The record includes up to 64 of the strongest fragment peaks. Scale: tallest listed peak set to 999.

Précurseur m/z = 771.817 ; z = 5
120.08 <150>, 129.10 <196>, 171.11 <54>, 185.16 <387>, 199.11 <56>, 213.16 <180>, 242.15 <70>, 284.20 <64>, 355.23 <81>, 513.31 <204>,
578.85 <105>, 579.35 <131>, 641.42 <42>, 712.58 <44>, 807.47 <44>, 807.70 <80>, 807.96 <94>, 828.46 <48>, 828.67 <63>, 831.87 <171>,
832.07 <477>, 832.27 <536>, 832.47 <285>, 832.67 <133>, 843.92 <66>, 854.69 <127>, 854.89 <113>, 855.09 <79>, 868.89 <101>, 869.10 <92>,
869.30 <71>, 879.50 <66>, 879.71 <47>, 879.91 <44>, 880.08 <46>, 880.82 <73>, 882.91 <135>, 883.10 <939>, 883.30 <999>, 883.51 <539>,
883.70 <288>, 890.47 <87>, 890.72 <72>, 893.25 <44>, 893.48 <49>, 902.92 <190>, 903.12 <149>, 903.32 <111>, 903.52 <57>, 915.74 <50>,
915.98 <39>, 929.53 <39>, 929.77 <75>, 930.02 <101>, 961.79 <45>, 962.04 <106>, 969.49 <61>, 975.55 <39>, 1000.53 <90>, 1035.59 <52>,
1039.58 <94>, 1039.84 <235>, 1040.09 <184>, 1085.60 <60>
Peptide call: VPTPTGSLTDFVAVLKKDVTVEEVNAAMKEAAEGPLK
Probability: 60%
Lower-ranked matches: nothing close
Peak assignments:
- y1-H2O, 129.10
- imm(F), 120.08
- b25(3+), 880.82
- y16(2+), 843.92
- b10, 969.49
- b20(2+), 1035.59

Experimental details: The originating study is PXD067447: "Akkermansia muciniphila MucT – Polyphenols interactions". Organism(s): Akkermansia muciniphila ATCC BAA-835. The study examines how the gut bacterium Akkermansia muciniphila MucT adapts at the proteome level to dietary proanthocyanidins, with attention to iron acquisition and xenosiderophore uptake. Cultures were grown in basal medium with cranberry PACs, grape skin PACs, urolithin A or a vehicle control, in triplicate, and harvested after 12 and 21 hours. Recorded for this sample: strain: MucT (ATCC BAA-835); material: cells; medium: basal medium; treatment: vehicle control; time: 21 h. Digestion enzyme: trypsin. The instrument in this experiment was Orbitrap Exploris 480; ions were fragmented by HCD.